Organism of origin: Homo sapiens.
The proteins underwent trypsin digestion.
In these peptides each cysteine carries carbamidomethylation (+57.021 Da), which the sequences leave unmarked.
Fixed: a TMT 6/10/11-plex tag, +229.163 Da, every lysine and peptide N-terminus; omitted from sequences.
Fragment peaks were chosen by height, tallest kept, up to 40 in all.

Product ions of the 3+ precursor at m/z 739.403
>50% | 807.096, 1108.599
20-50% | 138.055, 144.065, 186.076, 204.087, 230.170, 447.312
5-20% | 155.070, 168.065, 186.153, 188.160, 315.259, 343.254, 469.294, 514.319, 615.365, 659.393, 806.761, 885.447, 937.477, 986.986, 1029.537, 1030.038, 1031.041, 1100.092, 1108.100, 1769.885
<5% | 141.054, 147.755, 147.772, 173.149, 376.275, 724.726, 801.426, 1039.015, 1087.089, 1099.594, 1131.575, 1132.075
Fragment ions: 376.28 = y(1), 447.31 = y(2), 801.43 = y(14)^2, 937.48 = y(17)^2, 343.25 = b(1), 514.32 = b(3), 615.37 = b(4), 1769.89 = b(16), 315.26 = a(1), 1108.60 = precursor^2, 230.17 = intact tag
Sequence: LGNTISSLFGGGTTPDAK with a sodium ion in place of a proton (+21.982 Da) (unlocalised) (prob. 0.40); other (prob. 0.60)
Measured neutral mass: 2215.187 Da